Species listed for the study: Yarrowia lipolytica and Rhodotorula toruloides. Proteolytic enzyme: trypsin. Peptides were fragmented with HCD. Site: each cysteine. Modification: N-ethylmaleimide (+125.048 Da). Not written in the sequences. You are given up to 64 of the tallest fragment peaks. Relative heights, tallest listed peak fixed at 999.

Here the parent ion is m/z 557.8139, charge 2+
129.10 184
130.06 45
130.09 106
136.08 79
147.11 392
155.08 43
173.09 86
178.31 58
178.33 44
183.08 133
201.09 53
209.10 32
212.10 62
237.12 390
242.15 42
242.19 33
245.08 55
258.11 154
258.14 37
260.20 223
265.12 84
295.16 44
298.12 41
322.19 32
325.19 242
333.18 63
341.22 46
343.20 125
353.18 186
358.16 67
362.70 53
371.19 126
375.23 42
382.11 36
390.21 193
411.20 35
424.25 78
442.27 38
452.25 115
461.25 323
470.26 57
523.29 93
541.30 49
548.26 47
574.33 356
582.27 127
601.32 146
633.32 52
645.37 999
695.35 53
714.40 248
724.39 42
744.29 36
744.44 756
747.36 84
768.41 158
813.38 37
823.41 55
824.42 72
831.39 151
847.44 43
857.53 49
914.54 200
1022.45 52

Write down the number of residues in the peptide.
The peptide has 12 residues.

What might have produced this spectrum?
EAGLVALAGSAR (confident)

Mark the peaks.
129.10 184 none
130.06 45 none
130.09 106 none
136.08 79 none
147.11 392 none
155.08 43 none
173.09 86 a2
178.31 58 none
178.33 44 none
183.08 133 b2-18
201.09 53 b2
209.10 32 none
212.10 62 none
237.12 390 none
242.15 42 int(AGL)
242.19 33 none
245.08 55 none
258.11 154 b3
258.14 37 none
260.20 223 none
265.12 84 none
295.16 44 none
298.12 41 none
322.19 32 none
325.19 242 none
333.18 63 none
341.22 46 int(AGLV)
343.20 125 a4
353.18 186 b4-18
358.16 67 none
362.70 53 none
371.19 126 b4
375.23 42 none
382.11 36 none
390.21 193 y4
411.20 35 none
424.25 78 none
442.27 38 none
452.25 115 b5-18
461.25 323 y5
470.26 57 b5
523.29 93 b6-18
541.30 49 b6
548.26 47 none
574.33 356 y6
582.27 127 none
601.32 146 none
633.32 52 none
645.37 999 y7
695.35 53 none
714.40 248 none
724.39 42 none
744.29 36 none
744.44 756 y8
747.36 84 none
768.41 158 none
813.38 37 none
823.41 55 none
824.42 72 none
831.39 151 none
847.44 43 none
857.53 49 none
914.54 200 y10
1022.45 52 none

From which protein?
Phenazine biosynthesis PhzC/PhzF family protein (FGENESH: predicted gene_5.157, A0A0K3CHR1, Rhodotorula toruloides), residues 346 to 357 (other genes whose proteins hold it: 2).

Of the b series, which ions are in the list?
b2, b3, b4, b5 and b6.